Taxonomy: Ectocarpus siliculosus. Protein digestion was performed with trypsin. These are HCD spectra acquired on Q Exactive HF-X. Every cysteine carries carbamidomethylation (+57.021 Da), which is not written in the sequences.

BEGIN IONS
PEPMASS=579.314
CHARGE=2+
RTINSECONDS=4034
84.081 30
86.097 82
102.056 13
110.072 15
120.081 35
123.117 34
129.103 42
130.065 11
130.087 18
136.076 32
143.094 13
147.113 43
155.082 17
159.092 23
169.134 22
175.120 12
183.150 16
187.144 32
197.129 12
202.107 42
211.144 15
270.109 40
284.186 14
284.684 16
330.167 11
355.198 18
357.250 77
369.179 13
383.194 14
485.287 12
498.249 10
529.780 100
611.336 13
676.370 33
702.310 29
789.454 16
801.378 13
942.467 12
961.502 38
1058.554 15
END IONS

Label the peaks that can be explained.
y(1) +K 147.113; y(3) +PL 357.250; y(6) +GFD 676.370; y(7) +I 789.454; y(9) +GD 961.502; y(10) +P 1058.554; y(10)²⁺ 529.780; b(2) +VP 197.129; b(4) +GD 369.179; b(8) 801.378; y(1)-H2O 129.103; y(1)-NH3 130.087; a(2) 169.134; int(PG) 155.082; int(PL-CO) 183.150; int(PL) 211.144; int(PGD) 270.109; int(PGDI) 383.194; imm K-NH3 84.081; imm L/I 86.097; imm F 120.081

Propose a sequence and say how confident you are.
VPGDIGFDPLK, high, 99%

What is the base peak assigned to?
m/z 529.780 is y(10)²⁺: the last 10 residues (PGDIGFDPLK), charge 2+.

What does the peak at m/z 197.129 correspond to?
The peak at m/z 197.129 is b(2): the first 2 residues (VP), charge 1+.